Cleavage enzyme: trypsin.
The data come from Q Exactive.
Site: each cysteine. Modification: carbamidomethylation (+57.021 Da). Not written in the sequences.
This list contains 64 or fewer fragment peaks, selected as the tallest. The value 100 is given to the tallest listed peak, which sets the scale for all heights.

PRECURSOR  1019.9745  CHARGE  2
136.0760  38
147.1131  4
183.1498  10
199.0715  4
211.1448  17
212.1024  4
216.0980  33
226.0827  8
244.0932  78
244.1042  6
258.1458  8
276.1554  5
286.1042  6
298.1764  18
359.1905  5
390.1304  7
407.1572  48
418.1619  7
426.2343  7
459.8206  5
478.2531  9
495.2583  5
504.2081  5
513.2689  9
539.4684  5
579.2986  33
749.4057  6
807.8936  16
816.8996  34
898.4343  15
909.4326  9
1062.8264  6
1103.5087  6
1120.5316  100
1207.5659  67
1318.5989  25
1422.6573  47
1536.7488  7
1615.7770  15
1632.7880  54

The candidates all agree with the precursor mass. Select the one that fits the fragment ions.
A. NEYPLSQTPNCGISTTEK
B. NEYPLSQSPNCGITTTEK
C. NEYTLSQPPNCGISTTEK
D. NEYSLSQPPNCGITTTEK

B, namely NEYPLSQSPNCGITTTEK. b and y ion matches: 11 for A, 15 for B, 8 for C and 12 for D.

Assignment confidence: 0.99
Peak labels:
y1: 147.11
y2: 276.16
y4: 478.25
y5: 579.30
y7: 749.41
y8: 909.43
y10: 1120.53
y11: 1207.57
y13: 1422.66
y15: 1632.79
y15^2: 816.90
y16^2: 898.43
b2: 244.09
b3: 407.16
b4: 504.21
y2-H2O: 258.15
y3-H2O: 359.19
y10-NH3: 1103.51
y12-NH3: 1318.60
y15-NH3: 1615.78
y15-H2O^2: 807.89
b2-H2O: 226.08
b3-NH3: 390.13
a2: 216.10
int(PL-CO): 183.15
int(PL): 211.14
int(PN): 212.10
int(PLS): 298.18
int(PLSQ): 426.23
int(PLSQS): 513.27
imm(Y): 136.08